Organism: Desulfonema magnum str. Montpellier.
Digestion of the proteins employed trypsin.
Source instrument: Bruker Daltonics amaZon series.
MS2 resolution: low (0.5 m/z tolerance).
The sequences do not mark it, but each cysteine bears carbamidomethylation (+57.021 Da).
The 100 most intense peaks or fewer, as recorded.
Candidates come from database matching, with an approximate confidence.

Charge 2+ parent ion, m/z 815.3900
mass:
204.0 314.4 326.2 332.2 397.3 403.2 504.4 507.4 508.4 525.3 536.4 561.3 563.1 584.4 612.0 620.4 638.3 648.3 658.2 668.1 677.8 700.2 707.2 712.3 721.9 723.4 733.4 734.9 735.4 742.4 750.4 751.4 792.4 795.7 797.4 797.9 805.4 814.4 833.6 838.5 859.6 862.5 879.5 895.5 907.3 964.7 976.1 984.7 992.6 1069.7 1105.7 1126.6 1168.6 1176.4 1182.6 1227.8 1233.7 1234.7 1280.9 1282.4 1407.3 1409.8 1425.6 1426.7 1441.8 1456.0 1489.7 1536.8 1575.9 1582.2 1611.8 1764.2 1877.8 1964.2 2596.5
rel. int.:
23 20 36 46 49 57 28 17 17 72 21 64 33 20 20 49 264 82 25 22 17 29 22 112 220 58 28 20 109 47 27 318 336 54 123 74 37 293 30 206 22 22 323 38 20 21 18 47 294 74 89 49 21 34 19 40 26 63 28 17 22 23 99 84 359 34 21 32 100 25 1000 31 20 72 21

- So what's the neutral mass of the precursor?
  Subtract 1.00728 from the m/z and multiply the result by 2: 1628.765 Da.

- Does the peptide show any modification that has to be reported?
  No modification to report.

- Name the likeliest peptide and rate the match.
  - MGHAGAIISGSSGTAQGK [99%]

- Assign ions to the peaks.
  1441.8 y16+, 792.4 y9+, 879.5 y10+, 751.4 b8+, 992.6 y11+, 638.3 b7+, 721.9 y16++, 838.5 b9+, 712.3 y16-H2O++, 735.4 y8+, 1105.7 y12+, 648.3 y7+, 1069.7 b12+, 525.3 b6+, 561.3 y6+, 723.4 a8+, 403.2 y4+, 620.4 b7-H2O+, 397.3 b4+, 1126.6 b13+, 742.4 b17++, 332.2 y3+, 1227.8 b14+, 895.5 b10+, 326.2 b3+, 733.4 b8-H2O+, 504.4 y5+, 1233.7 y14+, 1409.8 b16-NH3+, 862.5 y10-NH3+, 964.7 b11-H2O+, 314.4 y3-H2O+